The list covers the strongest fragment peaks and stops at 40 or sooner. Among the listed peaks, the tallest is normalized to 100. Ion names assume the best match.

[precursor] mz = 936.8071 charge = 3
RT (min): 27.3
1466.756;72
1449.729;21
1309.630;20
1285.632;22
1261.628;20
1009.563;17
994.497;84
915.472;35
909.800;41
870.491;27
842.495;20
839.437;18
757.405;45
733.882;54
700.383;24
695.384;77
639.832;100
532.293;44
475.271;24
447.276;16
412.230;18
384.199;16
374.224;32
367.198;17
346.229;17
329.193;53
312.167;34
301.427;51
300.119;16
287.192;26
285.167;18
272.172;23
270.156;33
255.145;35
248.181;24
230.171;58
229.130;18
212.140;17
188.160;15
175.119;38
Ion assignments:
* 175.12 = y1+ +R
* 272.17 = y2+ +P
* 329.19 = y3+ +G
* 287.19 = b1+ +(+229.16)-G
* 374.22 = b2+ +S
* 475.27 = b3+ +T
* 532.29 = b4+ +G
* 700.38 = b6+ +PA
* 757.41 = b7+ +G
* 870.49 = b8+ +I
* 1466.76 = b14+
* 733.88 = b14++
* 255.15 = y2-NH3+
* 312.17 = y3-NH3+
* 412.23 = y4-CH4SO+
* 695.38 = y7-CH4SO+
* 994.50 = y10-CH4SO+
* 1009.56 = b9-NH3+
* 1449.73 = b14-NH3+
* 346.23 = a2+
* 447.28 = a3+
* 842.50 = a8+
* 915.47 = precursor-CH4SO+++
* 270.16 = internal-RP(+15.99)
* 285.17 = internal-AGR
* 300.12 = internal-P(+15.99)GE
* 384.20 = internal-GRP(+15.99)G
* 230.17 = tag ion
First choice: (+229.16)-GSTGPAGIRGPNGDAGRP(+15.99)GEP(+15.99)GLM(+15.99)GPR, probability 35%
Neutral mass: 2807.399 Da

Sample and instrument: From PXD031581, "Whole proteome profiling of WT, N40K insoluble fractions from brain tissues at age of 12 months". The sample is from Mus musculus. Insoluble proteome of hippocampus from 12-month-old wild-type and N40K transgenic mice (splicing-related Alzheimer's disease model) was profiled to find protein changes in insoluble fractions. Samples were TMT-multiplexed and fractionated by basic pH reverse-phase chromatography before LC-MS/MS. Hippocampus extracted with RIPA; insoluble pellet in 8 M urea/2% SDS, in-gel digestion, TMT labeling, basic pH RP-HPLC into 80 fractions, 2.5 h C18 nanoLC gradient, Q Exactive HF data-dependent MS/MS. Protein cleavage by trypsin. For these measurements the instrument was Q Exactive HF and fragmentation was done by HCD.